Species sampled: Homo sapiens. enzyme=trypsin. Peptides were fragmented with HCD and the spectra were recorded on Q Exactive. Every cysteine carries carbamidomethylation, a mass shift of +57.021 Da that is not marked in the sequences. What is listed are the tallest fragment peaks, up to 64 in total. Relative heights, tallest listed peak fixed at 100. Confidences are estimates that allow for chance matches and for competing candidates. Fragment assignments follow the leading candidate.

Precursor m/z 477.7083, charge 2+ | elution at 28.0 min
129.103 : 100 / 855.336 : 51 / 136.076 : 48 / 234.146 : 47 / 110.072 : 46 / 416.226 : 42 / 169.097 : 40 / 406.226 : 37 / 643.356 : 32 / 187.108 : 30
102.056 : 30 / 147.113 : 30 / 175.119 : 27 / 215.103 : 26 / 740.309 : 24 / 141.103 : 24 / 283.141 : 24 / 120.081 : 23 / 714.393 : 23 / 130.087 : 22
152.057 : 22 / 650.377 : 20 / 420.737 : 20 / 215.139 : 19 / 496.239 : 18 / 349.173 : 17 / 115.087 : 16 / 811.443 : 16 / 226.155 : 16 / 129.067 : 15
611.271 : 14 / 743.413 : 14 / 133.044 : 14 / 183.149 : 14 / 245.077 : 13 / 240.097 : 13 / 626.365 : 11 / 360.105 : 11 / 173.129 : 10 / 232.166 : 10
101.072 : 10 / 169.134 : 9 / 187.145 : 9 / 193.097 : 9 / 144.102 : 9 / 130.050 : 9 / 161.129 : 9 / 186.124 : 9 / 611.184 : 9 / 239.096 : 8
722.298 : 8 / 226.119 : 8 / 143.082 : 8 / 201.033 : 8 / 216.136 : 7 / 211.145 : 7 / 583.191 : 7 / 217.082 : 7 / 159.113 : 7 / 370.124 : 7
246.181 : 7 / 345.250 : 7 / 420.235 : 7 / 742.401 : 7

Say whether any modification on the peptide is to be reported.
None.

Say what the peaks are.
- 129.103: y1-H2O
- 855.336: y7
- 234.146: y2
- 187.108: a2
- 102.056: immonium E
- 147.113: y1
- 215.103: b2
- 740.309: y6
- 120.081: immonium F
- 130.087: y1-NH3
- 496.239: y4
- 349.173: y3
- 611.271: y5
- 360.105: internal-DED
- 722.298: y6-H2O
- 216.136: y2-H2O

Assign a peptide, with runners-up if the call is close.
VDEDFDSK
Probability correct: 99%
Close rivals: none in contention

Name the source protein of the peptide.
EF-hand domain-containing protein D2 (EFHD2, Q96C19), residues 140 to 147.

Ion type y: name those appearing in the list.
y1, y2, y3, y4, y5, y6 and y7.